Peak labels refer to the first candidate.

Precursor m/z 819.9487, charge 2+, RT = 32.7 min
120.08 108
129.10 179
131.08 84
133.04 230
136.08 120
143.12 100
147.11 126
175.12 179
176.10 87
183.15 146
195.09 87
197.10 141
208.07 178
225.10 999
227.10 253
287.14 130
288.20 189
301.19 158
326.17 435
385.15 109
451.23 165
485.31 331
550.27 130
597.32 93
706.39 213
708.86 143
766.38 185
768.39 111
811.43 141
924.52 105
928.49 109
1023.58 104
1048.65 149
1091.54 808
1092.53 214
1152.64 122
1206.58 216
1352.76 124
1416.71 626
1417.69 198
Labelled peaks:
| m/z | ion |
|---|---|
| 175.12 | y1 |
| 288.20 | y2 |
| 811.43 | y7 |
| 924.52 | y8 |
| 1023.58 | y9 |
| 1152.64 | y10 |
| 1352.76 | y12 |
| 287.14 | b2 |
| 131.08 | a1 |
Top hit: (+57.02)-TQSIEVLTLHGDIR (long shot)
Measured neutral mass: 1637.883 Da

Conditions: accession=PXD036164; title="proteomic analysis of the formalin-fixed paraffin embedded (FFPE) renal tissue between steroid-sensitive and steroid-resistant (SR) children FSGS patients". organism=Homo sapiens. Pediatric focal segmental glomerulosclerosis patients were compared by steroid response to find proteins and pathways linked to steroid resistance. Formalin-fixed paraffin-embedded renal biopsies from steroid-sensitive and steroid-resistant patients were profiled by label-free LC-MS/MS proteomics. Recorded for this sample: material: kidney biopsy, formalin-fixed paraffin-embedded; clinical group: focal segmental glomerulosclerosis (children). The proteins had been digested by trypsin. Note that the data were acquired on Q Exactive HF with HCD fragmentation.